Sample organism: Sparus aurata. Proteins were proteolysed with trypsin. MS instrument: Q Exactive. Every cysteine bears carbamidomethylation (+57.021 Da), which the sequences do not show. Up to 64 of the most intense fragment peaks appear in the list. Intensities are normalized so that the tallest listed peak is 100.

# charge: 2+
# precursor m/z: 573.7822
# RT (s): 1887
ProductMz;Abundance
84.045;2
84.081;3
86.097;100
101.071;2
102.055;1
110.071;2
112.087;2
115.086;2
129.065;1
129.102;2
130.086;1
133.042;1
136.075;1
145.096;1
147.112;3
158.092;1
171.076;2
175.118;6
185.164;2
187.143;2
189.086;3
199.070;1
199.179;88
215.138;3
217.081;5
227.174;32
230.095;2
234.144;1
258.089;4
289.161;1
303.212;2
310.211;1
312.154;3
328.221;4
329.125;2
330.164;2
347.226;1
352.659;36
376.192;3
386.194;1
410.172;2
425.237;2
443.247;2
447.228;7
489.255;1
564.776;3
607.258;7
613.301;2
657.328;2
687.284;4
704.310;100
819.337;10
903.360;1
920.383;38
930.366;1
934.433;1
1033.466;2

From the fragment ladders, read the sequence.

The 2+ precursor ion, m/z 573.7822, has neutral mass 1145.550 Da.

From a start of water plus a proton (19.018), the y ions read from the C-terminal end:
y1 175.118: +156.100 = R
y2 289.161: +114.043 = N
y3 376.192: +87.031 = S
y4 447.228: +71.036 = A
y5 607.258: +160.030 = C(+57.02)
y6 704.310: +97.052 = P
y7 819.337: +115.027 = D
y8 920.383: +101.046 = T
y9 1033.466: +113.083 = L/I
Remaining mass between the last y ion and MH+: 113.09 = L/I

b-ion series, N-terminus onward, starting at 1.007 (a proton):
b2 227.174: +226.167 = tentatively L/I + L/I
b3 328.221: +101.047 = T
b4 443.247: +115.026 = D

We match the spectrum to LITDPCASNR, calculated mass 1145.550 Da. The mass differences alone cannot distinguish L from I.

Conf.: 99%
Identified fragments: L/I immonium at 86.097 | R-17 immonium at 112.087 | C(cam) immonium at 133.042 | y1-17 at 158.092 | y1 at 175.118 | internal IT-28 at 187.143 | internal TD-28 at 189.086 | internal TD-18 at 199.070 | a2 at 199.179 | internal IT at 215.138 | internal TD at 217.081 | b2 at 227.174 | internal PC-28 at 230.095 | internal PC at 258.089 | y2 at 289.161 | b3-18 at 310.211 | internal ITD-18 at 312.154 | b3 at 328.221 | internal PCA at 329.125 | internal ITD at 330.164 | y6^2 at 352.659 | y3 at 376.192 | y7^2 at 410.172 | b4-18 at 425.237 | b4 at 443.247 | y4 at 447.228 | parent-18^2 at 564.776 | y5 at 607.258 | y6-17 at 687.284 | y6 at 704.310 | y7 at 819.337 | y8-17 at 903.360 | y8 at 920.383 | y9 at 1033.466